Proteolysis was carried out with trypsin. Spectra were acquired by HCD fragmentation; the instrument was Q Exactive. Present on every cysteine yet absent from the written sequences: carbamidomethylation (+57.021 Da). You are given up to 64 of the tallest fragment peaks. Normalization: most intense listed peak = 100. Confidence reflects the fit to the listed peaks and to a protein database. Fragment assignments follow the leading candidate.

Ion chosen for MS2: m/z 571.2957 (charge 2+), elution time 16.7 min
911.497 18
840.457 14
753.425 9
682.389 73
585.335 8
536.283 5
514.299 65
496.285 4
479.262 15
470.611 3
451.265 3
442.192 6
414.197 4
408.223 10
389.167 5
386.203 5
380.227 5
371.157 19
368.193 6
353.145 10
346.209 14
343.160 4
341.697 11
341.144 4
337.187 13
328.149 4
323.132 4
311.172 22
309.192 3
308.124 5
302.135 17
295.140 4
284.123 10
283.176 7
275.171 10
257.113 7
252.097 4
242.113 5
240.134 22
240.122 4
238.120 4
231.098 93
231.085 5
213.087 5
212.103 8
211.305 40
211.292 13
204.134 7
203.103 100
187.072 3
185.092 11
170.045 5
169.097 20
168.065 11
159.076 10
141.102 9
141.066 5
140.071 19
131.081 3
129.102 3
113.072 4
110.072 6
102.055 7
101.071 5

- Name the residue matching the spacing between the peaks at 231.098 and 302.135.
  Peak-to-peak difference 71.037; matches alanine (A), residue mass 71.037.

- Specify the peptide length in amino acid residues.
  Residues: 13.

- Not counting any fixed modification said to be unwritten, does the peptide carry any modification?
  The answer is no.

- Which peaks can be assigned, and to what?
  - imm(E), 102.055
- y1-H2O, 129.102
- int AS-CO, 131.081
- int AS-H2O, 141.066
- int AP-CO, 141.102
- int AS, 159.076
- int AP, 169.097
- a2, 203.103
- y2, 204.134
- b2-H2O, 213.087
- b2, 231.098
- int APA, 240.134
- y3, 275.171
- b3-H2O, 284.123
- b3, 302.135
- int APAA, 311.172
- int APAP, 337.187
- y8++, 341.697
- y4, 346.209
- int PAAAG, 368.193
- b4-H2O, 371.157
- b4, 389.167
- int PAPAA, 408.223
- b5-H2O, 442.192
- int PAPAAA, 479.262
- y6, 514.299
- y7, 585.335
- y8, 682.389
- y9, 753.425
- y10, 840.457
- y11, 911.497

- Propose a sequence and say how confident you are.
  {"TEASAPAPAAAGK": "99%"}